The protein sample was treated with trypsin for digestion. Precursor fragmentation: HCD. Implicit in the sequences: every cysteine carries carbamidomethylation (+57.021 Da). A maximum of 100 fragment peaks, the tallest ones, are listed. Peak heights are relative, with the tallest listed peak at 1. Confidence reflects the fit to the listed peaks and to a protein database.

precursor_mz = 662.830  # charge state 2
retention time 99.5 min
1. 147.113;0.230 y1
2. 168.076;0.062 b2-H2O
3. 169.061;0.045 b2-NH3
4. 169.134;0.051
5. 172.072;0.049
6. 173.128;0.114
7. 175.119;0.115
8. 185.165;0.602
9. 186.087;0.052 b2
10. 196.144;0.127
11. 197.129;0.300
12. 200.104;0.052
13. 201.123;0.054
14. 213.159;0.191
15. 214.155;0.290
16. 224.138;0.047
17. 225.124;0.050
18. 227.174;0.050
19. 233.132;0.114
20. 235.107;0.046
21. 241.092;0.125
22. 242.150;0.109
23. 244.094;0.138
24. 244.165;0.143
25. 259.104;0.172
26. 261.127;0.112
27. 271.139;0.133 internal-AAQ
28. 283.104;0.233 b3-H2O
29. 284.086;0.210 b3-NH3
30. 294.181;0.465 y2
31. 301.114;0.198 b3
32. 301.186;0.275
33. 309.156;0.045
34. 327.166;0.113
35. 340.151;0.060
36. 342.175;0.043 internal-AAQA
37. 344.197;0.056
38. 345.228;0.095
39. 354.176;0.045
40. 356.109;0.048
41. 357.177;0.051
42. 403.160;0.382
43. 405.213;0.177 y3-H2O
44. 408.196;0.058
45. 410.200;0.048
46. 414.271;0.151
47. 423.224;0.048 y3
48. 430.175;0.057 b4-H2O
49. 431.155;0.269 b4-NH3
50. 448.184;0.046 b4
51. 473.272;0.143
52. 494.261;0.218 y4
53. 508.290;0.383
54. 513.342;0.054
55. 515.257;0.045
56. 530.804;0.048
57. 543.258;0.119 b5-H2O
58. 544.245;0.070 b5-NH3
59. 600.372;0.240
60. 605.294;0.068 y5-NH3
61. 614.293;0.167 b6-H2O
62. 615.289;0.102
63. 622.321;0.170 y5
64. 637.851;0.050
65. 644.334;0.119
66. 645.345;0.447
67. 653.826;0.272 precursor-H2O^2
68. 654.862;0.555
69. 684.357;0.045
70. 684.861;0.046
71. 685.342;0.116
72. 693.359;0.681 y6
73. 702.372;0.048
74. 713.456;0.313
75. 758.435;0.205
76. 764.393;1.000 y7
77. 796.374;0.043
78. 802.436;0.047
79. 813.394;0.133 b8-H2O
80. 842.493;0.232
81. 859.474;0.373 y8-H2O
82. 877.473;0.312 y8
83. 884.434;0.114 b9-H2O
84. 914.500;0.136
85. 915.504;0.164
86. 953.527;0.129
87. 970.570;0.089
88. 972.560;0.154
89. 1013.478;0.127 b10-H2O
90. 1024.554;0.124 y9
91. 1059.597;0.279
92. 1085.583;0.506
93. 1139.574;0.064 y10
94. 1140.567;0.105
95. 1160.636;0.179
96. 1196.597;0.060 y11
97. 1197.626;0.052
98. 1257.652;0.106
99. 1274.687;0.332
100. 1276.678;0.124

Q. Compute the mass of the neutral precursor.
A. Take the m/z, subtract 1.00728, multiply what remains by 2, and you get 1323.645 Da.

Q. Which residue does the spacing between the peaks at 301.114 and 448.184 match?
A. The gap equals 147.070 and corresponds to phenylalanine (F), which has a residue mass of 147.068.

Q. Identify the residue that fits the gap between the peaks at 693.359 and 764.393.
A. A residue mass of 71.037, that of alanine (A), matches the observed gap of 71.034.

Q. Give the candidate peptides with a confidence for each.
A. QGDFLAAQAEFK (confidence 99%)

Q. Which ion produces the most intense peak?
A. You are looking at y7 at m/z 764.393, which corresponds to the last 7 residues (AAQAEFK), charge 1+.

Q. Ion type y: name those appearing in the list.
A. y1, y2, y3, y4, y5, y6, y7, y8, y9, y10 and y11.

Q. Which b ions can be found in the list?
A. b2, b3 and b4.

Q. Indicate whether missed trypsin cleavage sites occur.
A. No site was missed.